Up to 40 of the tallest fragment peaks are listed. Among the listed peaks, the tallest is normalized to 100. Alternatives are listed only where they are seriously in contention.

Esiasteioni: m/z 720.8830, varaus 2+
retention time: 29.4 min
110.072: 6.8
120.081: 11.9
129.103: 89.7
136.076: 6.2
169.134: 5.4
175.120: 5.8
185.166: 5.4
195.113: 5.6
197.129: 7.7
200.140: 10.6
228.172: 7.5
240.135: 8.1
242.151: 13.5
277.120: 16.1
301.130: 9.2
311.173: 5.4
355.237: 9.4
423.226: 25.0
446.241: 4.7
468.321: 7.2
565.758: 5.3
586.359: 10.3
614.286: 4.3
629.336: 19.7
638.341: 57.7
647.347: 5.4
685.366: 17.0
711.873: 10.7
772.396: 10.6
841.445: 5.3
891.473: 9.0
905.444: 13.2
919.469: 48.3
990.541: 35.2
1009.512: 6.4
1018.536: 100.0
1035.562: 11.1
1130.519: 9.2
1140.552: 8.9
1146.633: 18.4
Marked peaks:
imm(F) 120.081
a2 200.140
int(VK) 228.172
y2-H2O 277.120
y3 423.226
b11-H2O²⁺ 629.336
b11²⁺ 638.341
b6 685.366
parent-H2O²⁺ 711.873
b7 772.396
a8 891.473
b8 919.469
a9 990.541
b9 1018.536
b10 1146.633
Candidates, best first:
1) NISRVDSFVKEF [secure]
Molecular formula: C65H101N17O20
Precursor error: +7.3 ppm
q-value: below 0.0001
From protein: Uncharacterized protein (MMP1498, Q6LX54)
Location: 249-260
Species: Methanococcus maripaludis
Observed mass: 1439.751 Da
Order not shown by the fragments: N1-D6
Probable second peptide in the scan: AAVILISDGEANVGM[+15.9949]DPVTAAK [z=3] - b3 242.151, b4 355.237, b5 468.321, y6 586.359, y9 905.444

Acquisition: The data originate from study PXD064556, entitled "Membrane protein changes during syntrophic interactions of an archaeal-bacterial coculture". The study covers Nitratidesulfovibrio vulgaris str. Hildenborough and Methanococcus maripaludis S2. The sample: material: whole cells; medium: CCMA medium, anaerobic, 37 °C; time: stationary phase. Digest: trypsin. Fragmentation by HCD; spectra measured on Orbitrap Exploris 480.